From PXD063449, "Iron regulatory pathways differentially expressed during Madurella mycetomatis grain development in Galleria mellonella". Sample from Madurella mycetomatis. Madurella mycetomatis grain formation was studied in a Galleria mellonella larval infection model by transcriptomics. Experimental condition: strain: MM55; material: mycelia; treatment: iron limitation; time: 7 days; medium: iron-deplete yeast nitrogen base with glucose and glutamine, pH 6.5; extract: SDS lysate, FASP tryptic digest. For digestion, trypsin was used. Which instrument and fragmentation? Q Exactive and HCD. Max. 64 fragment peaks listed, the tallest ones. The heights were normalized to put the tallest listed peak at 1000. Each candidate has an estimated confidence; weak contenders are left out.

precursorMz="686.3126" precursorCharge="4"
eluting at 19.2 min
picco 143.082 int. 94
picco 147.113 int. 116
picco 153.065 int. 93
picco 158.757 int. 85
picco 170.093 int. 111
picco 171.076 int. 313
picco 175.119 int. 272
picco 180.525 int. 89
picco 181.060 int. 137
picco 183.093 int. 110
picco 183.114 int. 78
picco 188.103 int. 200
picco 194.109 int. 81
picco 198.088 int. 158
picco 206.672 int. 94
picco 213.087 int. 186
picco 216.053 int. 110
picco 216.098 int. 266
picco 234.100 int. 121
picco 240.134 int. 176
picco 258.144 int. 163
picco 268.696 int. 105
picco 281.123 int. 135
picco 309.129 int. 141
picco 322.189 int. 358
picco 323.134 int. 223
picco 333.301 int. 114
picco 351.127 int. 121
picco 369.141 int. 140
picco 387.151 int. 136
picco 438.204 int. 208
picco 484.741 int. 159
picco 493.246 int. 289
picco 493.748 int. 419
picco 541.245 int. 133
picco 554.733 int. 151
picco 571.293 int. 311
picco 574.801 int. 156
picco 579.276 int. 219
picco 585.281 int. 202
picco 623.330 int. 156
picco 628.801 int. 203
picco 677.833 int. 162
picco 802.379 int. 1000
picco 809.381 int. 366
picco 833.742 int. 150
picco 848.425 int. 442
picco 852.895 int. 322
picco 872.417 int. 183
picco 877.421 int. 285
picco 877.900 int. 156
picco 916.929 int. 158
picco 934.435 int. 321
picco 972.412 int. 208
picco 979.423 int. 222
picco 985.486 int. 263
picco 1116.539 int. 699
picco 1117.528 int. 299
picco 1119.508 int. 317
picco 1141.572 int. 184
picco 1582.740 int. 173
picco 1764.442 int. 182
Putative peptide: QSTSQEEAGAHSATTN[+0.9840]GVHGDKWSQK
Reliability: good
Theoretical neutral mass: 2741.2277 Da; Explained intensity: 29%; Cleavages seen: 8 of 25; Organism: Madurella mycetomatis
Ions assigned: y1+ = 147.113 | a2+ = 188.103 | b2-H2O+ = 198.088 | b2+ = 216.098 | y2-NH3+ = 258.144 | b4-NH3+ = 387.151 | y8-NH3++ = 484.741 | y8++ = 493.246 | b11-H2O++ = 554.733 | y10++ = 571.293 | y16+++ = 585.281 | y11++ = 628.801 | y23+++ = 809.381 | y7+ = 848.425 | y16++ = 877.421 | y8+ = 985.486 | y10+ = 1141.572